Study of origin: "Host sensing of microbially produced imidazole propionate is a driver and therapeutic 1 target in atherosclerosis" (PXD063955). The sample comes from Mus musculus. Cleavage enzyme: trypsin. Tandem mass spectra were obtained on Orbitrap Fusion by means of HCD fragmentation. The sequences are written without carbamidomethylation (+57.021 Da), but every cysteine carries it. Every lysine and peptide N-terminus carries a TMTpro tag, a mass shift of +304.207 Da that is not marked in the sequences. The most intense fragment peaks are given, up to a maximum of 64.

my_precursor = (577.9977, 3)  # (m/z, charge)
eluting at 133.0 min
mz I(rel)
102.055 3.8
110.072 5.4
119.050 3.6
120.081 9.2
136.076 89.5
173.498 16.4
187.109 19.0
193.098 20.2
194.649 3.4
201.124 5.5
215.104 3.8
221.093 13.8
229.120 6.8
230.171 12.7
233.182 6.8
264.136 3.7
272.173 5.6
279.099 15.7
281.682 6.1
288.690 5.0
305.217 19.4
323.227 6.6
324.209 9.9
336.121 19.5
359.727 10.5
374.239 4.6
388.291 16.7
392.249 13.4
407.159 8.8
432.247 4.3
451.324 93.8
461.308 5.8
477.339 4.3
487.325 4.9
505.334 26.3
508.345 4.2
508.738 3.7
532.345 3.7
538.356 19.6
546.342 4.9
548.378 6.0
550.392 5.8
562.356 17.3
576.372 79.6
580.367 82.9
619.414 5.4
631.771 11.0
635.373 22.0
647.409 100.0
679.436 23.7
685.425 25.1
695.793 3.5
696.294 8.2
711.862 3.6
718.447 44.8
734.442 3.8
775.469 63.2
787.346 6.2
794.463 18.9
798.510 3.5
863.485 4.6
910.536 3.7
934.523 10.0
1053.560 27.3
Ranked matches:
#1 SLAAAGYDVEK [99%]
Formula: C65[13C]14H128N14[15N]4O24; Share of listed intensity explained: 75%; Backbone bonds with an ion: 10 of 10; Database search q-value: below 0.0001; From protein: Histone H1.1 (H1-1, P43275); Position in protein: 67-77; Protein's organism: Mus musculus; Order taken from the database: none
Ions assigned:
* 451.324 = y1
* 580.367 = y2
* 679.436 = y3
* 794.463 = y4
* 392.249 = b1
* 505.334 = b2
* 576.372 = b3
* 647.409 = b4
* 718.447 = b5
* 775.469 = b6
* 1053.560 = b8
* 562.356 = y2-H2O
* 281.682 = y2-H2O^2+
* 487.325 = b2-H2O
* 477.339 = a2
* 548.378 = a3
* 619.414 = a4
* 187.109 = DV-CO internal
* 193.098 = GY-CO internal
* 201.124 = VE-CO internal
* 215.104 = DV internal
* 221.093 = GY internal
* 229.120 = VE internal
* 279.099 = YD internal
* 336.121 = GYD internal
* 407.159 = AGYD internal
* 102.055 = imm E
* 136.076 = imm Y
* 305.217 = tag ion